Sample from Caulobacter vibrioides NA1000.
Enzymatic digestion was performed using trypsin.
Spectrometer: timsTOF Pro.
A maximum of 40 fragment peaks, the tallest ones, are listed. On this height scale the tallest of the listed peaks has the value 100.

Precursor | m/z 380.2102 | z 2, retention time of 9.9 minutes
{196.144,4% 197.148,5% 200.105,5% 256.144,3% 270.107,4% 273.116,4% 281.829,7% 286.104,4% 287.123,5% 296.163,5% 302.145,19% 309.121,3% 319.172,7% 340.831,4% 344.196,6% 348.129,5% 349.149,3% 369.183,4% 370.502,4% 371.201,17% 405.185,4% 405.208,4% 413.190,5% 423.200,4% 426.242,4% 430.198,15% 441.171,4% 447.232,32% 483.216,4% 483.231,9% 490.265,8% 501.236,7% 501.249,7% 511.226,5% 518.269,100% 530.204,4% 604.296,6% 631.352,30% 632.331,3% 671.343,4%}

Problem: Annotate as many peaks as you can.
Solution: int(AQ) = 200.105, b3-NH3 = 296.163, y3-NH3 = 302.145, y3 = 319.172, p-H2O++ = 371.201, y4-NH3 = 430.198, y4 = 447.232, y5-NH3 = 501.236, y5 = 518.269, y6 = 631.352

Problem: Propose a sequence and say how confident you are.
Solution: QLAQSGR 0.99

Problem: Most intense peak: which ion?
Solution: Ion: y5. m/z: 518.269. Corresponds to the last 5 residues (AQSGR), charge 1+.

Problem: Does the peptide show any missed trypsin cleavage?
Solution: Missed sites: 0.

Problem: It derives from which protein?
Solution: histidine kinase (CCNA_03675, A0A0H3CCT3), residues 218 to 224.